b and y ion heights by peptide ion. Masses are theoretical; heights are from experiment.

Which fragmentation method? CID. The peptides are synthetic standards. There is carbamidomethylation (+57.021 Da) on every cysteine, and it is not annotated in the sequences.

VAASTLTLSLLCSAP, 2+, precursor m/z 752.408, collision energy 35
242.150, 1.1 (b3)
274.140, 3.3 (y3)
329.182, 1.7 (b4)
430.230, 1.4 (b5)
434.170, 14.2 (y4)
543.314, 17.6 (b6)
547.254, 22.8 (y5)
644.361, 13.7 (b7)
660.339, 17.6 (y6)
757.445, 25.2 (b8)
844.477, 10.1 (b9)
860.455, 11.3 (y8)
957.562, 17.4 (b10)
961.502, 20.1 (y9)
1070.646, 16.5 (b11)
1074.586, 4.6 (y10)
1175.634, 5.2 (y11)
1230.676, 12.1 (b12)
1262.666, 6.4 (y12)
1317.708, 14.4 (b13)
1388.745, 100.0 (b14)
1404.740, 2.4 (y14)

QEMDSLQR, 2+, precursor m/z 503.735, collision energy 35
175.119, 37.0 (y1)
252.150, 5.2 (y4^2+)
258.108, 18.3 (b2)
303.178, 100.0 (y2)
375.184, 85.7 (y6^2+)
389.149, 19.6 (b3)
416.262, 59.1 (y3)
439.705, 8.4 (y7^2+)
591.208, 3.0 (b5)
618.321, 84.4 (y5)
704.292, 0.2 (b6)
749.361, 57.4 (y6)
832.351, 6.3 (b7)
878.404, 12.5 (y7)

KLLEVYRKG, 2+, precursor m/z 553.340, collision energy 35
242.186, 15.9 (b2)
242.660, 15.9 (b4^2+)
262.153, 1.4 (y4^2+)
292.194, 1.2 (b5^2+)
311.687, 5.1 (y5^2+)
355.270, 18.9 (b3)
360.235, 7.2 (y3)
373.726, 2.9 (b6^2+)
376.208, 23.2 (y6^2+)
432.751, 18.8 (y7^2+)
451.777, 8.0 (b7^2+)
484.313, 9.8 (b4)
489.293, 28.1 (y8^2+)
515.824, 94.6 (b8^2+)
523.299, 36.3 (y4)
583.381, 9.2 (b5)
622.367, 49.7 (y5)
746.445, 2.8 (b6)
751.410, 64.2 (y6)
864.494, 100.0 (y7)
902.546, 10.1 (b7)
977.578, 44.3 (y8)
1030.641, 0.3 (b8)

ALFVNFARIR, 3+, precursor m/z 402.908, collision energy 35
175.119, 0.1 (y1)
185.128, 14.9 (b2)
222.656, 0.1 (y3^2+)
258.174, 0.2 (y4^2+)
288.203, 0.5 (y2)
332.197, 2.6 (b3)
388.730, 2.6 (y6^2+)
431.265, 0.6 (b4)
438.264, 8.7 (y7^2+)
444.304, 0.1 (y3)
460.261, 0.1 (b8^2+)
511.798, 100.0 (y8^2+)
516.803, 0.1 (b9^2+)
568.340, 1.9 (y9^2+)